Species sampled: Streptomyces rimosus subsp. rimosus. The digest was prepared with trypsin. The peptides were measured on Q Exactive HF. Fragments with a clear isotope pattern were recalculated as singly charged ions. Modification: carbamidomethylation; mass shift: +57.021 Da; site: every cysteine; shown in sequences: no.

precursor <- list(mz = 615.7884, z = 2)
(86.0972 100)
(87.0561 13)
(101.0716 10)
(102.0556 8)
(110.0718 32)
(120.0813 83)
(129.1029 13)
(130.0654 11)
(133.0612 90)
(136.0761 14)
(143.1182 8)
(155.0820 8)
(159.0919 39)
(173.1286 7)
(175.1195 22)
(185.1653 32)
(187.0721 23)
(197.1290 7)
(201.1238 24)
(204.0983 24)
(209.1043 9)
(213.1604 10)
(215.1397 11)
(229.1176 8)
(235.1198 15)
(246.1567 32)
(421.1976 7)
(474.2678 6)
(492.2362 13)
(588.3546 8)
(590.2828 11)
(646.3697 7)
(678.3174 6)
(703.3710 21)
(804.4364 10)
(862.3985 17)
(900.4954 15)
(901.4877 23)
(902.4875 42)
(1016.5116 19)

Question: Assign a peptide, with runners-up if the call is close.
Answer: WPHAWTTFAN (prob. 99%)

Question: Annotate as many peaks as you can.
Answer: 133.0612 [y1] | 204.0983 [y2] | 421.1976 [b3] | 492.2362 [b4] | 678.3174 [b5] | 187.0721 [y2-NH3] | 862.3985 [b7-H2O] | 87.0561 [imm N] | 110.0718 [imm H] | 120.0813 [imm F] | 159.0919 [imm W]